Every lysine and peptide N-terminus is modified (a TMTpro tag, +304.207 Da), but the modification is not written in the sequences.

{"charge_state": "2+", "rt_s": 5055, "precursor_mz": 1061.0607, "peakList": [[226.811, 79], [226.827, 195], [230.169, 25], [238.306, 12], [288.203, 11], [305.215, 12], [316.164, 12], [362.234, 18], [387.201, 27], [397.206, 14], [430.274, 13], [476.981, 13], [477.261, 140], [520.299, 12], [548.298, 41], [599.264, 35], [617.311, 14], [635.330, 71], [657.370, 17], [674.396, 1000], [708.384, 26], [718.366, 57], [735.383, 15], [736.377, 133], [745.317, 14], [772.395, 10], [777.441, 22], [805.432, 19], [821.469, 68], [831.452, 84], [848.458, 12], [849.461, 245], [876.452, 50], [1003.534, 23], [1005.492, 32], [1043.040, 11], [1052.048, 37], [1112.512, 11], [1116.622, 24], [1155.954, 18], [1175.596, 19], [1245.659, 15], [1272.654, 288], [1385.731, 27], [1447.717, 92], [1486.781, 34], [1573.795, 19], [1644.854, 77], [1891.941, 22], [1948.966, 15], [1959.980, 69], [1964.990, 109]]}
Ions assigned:
- 288.203: y2
- 430.274: y4
- 674.396: y6
- 876.452: y8
- 1005.492: y9
- 1175.596: y11
- 1272.654: y12
- 1385.731: y13
- 1486.781: y14
- 1644.854: y16
- 362.234: b1
- 477.261: b2
- 548.298: b3
- 635.330: b4
- 736.377: b5
- 849.461: b6
- 1003.534: b8
- 1116.622: b9
- 1245.659: b10
- 1447.717: b12
- 657.370: y6-NH3
- 772.395: y7-NH3
- 735.383: y14-NH3^2
- 718.366: b5-H2O
- 831.452: b6-H2O
- 520.299: a3
- 708.384: a5
- 821.469: a6
- 1052.048: parent-H2O^2
- 316.164: PFA internal
- 387.201: PFAA internal
- 397.206: PGIE internal
- 599.264: PGIESD internal
- 305.215: cleaved tag
Top hit: GDASTLPGIESDPFAALR (prob. 0.99)
Mods: only the fixed ones
Error: -0.3 ppm
Cleavages seen: 13 of 17
From protein: Uncharacterized protein (Bd0149, Q6MRD8)
Location: 344-361
Observed mass: 2120.107 Da

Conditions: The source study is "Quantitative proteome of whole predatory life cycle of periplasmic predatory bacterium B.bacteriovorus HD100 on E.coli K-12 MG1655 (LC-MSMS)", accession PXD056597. Taxonomy: Bdellovibrio bacteriovorus HD100. Sample conditions: strain: HD100 and K-12 MG1655; material: cell pellet; genotype: wild type; medium: Ca/HEPES buffer. The sample was digested using trypsin. Spectra from Orbitrap Fusion Lumos.